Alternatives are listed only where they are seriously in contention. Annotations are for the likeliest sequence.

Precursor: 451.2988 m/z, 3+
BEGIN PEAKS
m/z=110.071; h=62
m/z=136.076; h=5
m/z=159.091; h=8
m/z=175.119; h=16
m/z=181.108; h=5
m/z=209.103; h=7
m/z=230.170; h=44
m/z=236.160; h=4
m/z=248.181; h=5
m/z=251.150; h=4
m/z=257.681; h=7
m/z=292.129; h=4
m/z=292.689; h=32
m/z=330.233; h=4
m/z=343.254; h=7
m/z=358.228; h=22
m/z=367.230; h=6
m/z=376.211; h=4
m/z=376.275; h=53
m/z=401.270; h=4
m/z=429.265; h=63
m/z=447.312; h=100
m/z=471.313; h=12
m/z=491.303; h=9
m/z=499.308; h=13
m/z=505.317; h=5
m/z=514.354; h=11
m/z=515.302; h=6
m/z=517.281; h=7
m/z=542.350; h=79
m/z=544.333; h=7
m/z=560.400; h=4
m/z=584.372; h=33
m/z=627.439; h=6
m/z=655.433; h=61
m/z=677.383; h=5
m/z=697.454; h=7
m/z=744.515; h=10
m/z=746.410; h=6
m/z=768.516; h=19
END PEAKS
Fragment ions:
| m/z | ion |
|---|---|
| 447.31 | y2 |
| 542.35 | b3 |
| 429.27 | b2 |
| 110.07 | immonium H |
| 655.43 | b4 |
| 376.28 | y1 |
| 230.17 | whole tag |
| 584.37 | y3 |
| 292.69 | y3^2+ |
| 358.23 | b1 |
| 768.52 | b5 |
| 514.35 | a3 |
| 209.10 | int. HA |
| 697.45 | y4 |
| 627.44 | a4 |
| 181.11 | int. HA-CO |
| 401.27 | a2 |
| 251.15 | int. LH |
| 330.23 | a1 |
Assignment: (tmt)-QAILLHAK(tmt)
Match confidence: very strong, 99%
Next best: none found
Theoretical neutral mass: 1350.8753 Da | Bonds covered: 7 of 7 | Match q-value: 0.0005 | Source protein: Dephospho-CoA kinase domain-containing protein (Dcakd, Q8BHC4) | Position in protein: 188-195 | Species: Mus musculus | Observed mass: 1350.875 Da | Residues the ladder does not order: none

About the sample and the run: The study covers Homo sapiens and Mus musculus. Proteins were cut into peptides with trypsin. Fragmentation was carried out by HCD.